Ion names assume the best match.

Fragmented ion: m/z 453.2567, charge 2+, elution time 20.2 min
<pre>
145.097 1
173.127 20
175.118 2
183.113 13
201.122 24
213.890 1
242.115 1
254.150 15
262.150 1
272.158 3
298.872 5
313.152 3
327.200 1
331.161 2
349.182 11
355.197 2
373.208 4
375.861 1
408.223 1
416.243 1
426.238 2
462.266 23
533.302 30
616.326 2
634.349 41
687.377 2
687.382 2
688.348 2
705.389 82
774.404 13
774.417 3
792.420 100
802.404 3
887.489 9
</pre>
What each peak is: 175.118 -> y1 | 262.150 -> y2 | 349.182 -> y3 | 462.266 -> y4 | 533.302 -> y5 | 634.349 -> y6 | 705.389 -> y7 | 792.420 -> y8 | 201.122 -> b2 | 272.158 -> b3 | 373.208 -> b4 | 687.377 -> y7-H2O | 774.404 -> y8-H2O | 183.113 -> b2-H2O | 254.150 -> b3-H2O | 355.197 -> b4-H2O | 426.238 -> b5-H2O | 173.127 -> a2 | 331.161 -> internal SATA
Hits:
  ISATALSSR (confidence 99%)
Mods: none
Monoisotopic mass: 904.4978 Da
Bonds covered: 8 of 8
Protein: Protein PHLOEM PROTEIN 2-LIKE A1-like (E5676_scaffold13G002890, A0A5D3C6S9)
Order not shown by the fragments: none

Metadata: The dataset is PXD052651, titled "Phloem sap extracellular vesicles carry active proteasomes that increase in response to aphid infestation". Material from Cucumis melo var. momordica was analysed. Proteins were digested with trypsin. Measurements were performed with TripleTOF 5600 as the instrument.